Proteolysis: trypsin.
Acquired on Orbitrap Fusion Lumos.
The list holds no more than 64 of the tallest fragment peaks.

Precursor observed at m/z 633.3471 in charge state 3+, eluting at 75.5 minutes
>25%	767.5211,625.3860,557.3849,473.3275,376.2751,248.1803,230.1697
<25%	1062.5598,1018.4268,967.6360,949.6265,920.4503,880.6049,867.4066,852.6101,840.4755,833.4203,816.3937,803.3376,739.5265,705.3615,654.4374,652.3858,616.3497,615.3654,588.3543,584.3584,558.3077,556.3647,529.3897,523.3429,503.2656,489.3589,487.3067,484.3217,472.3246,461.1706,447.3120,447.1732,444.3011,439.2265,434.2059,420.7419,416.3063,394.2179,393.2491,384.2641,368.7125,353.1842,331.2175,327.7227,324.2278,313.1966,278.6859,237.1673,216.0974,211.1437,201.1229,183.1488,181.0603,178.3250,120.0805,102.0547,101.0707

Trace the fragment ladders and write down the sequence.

The precursor appears at m/z 633.3471 with charge 3+; its neutral mass is 1897.019 Da.

y ions in order from the C-terminus, measured from water plus a proton (19.018):
y1 376.2751: +357.2573 = K(+229.16)
y2 473.3275: +97.0524 = P
y(n) 803.3376: +330.0101 = a gap (residues unknown)
y(n) 1018.4268: +215.0892 = maybe N + T, or Q + S; order not shown
From the last y ion up to MH+: 879.60 = a gap (residues unknown)

For the b series, read from the N-terminus and start from a proton (1.007):
b1 331.2175: +330.2102 = T with the terminal +229.16
b2 444.3011: +113.0836 = L/I
b3 557.3849: +113.0838 = L/I
b4 654.4374: +97.0525 = P
b5 767.5211: +113.0837 = L/I
b6 880.6049: +113.0838 = L/I
b7 967.6360: +87.0311 = S

Given the precursor mass, the b ion at 967.6360 and the y ion at 803.3376 break bonds that are 128.06 apart: Q

Partial sequence: [TMT6plex]-TLLPLLSQ{330.0101}PK[TMT6plex]. Mass does not tell L from I, so L stands for either.

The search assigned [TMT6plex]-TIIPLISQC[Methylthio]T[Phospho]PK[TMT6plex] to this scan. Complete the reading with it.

C[Methylthio]T[Phospho] weighs 330.011, for the gap of 330.0101.
Calculated mass 1897.022 Da; observed 1897.019 Da.

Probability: 99%
Peak assignments: {"y1 +K[TMT6plex]": 376.28, "y2 +P": 473.33, "y2++": 237.17, "y4 +C[Methylthio]T[Phospho]": 803.34, "y6 +SQ": 1018.43, "b1 +[TMT6plex]-T": 331.22, "b2 +I": 444.30, "b3 +I": 557.38, "b4 +P": 654.44, "b5 +L": 767.52, "b6 +I": 880.60, "b7 +S": 967.64, "y3-H3PO4": 556.36, "y3-H3PO4++": 278.69, "y4-H3PO4": 705.36, "y4-H3PO4++": 353.18, "y5-H3PO4": 833.42, "y6-H3PO4": 920.45, "b7-H2O": 949.63, "a2": 416.31, "a3": 529.39, "a5": 739.53, "a6": 852.61, "internal IP-CO": 183.15, "internal IS": 201.12, "internal IP": 211.14, "internal SQ": 216.10, "internal IIP": 324.23, "Imm-Q": 101.07, "tag ion": 230.17}